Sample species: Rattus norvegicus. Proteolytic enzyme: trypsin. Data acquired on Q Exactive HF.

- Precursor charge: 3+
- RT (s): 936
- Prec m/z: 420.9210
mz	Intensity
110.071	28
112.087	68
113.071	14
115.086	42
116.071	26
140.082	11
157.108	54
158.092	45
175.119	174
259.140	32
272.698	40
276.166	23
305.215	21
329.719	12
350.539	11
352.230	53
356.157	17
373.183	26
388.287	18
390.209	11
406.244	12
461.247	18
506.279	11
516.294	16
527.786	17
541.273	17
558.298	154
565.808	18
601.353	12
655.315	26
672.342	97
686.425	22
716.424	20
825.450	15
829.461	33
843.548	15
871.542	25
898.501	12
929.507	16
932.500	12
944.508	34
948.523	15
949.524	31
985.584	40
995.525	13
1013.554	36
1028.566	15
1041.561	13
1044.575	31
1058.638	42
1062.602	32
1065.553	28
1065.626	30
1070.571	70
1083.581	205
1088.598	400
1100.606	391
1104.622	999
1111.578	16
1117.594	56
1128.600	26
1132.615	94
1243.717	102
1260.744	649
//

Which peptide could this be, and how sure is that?
RK[TMTpro]NPANTR [very high]

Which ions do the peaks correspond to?
| m/z | ion |
|---|---|
| 1260.744 | prec |
| 175.119 | y1 |
| 558.298 | y5 |
| 672.342 | y6 |
| 112.087 | R-NH3 immonium |
| 157.108 | y1-H2O |
| 352.230 | b3++ |
| 158.092 | y1-NH3 |
| 985.584 | b6 |
| 259.140 | y2-NH3 |
| 655.315 | y6-NH3 |
| 373.183 | y3-NH3 |
| 871.542 | b5 |
| 276.166 | y2 |
| 686.425 | b3-NH3 |
| 305.215 | tag ion |
| 461.247 | y4 |
| 541.273 | y5-NH3 |
| 843.548 | a5 |
| 390.209 | y3 |

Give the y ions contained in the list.
y1, y2, y3, y4, y5 and y6.